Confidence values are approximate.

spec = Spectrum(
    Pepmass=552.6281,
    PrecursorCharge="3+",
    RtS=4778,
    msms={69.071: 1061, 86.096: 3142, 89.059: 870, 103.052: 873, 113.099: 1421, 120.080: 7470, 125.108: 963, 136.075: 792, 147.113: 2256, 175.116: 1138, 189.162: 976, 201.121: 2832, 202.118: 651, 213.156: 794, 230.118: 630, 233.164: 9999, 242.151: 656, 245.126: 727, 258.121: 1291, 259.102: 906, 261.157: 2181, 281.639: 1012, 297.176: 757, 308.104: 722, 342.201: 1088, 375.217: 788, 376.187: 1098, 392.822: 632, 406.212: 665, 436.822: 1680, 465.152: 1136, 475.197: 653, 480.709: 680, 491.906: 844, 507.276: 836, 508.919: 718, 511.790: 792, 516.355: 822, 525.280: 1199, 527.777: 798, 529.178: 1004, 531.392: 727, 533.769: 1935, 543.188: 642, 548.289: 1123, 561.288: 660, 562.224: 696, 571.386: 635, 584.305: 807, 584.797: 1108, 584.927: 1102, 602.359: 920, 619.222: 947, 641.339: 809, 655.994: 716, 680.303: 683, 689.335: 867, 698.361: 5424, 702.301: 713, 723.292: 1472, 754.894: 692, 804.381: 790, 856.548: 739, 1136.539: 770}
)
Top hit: FLDILQDLHGEDLK 0.99
Modified residues: none | Chemical formula: C75H118N18O24 | Explained intensity: 47% | Backbone bonds with an ion: 9 of 13 | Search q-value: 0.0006 | From protein: phosphoenolpyruvate carboxylase (L484_018660, W9RZ79) | Position in protein: 41-54 | Precursor neutral mass: 1654.862 Da
Peaks accounted for: 233.164 [a2], 120.080 [F immonium], 698.361 [y12^2+], 86.096 [L/I immonium], 147.113 [y1], 261.157 [b2], 548.289 [b9^2+], 376.187 [b3], 342.201 [int(LDI)], 602.359 [b5], 641.339 [b11^2+], 584.305 [y10^2+], 375.217 [y3], 754.894 [y13^2+], 406.212 [y7^2+], 561.288 [y5], 242.151 [int(LQ)]

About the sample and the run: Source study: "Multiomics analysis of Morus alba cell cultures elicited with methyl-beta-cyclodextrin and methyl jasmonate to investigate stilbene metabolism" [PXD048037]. Sample organism: Morus alba. Sample details: material: suspension culture cells; extract: total protein, phenol extraction, tryptic digest. The protease used was trypsin. Which instrument and fragmentation? 6550 iFunnel Q-TOF LC/MS and CID.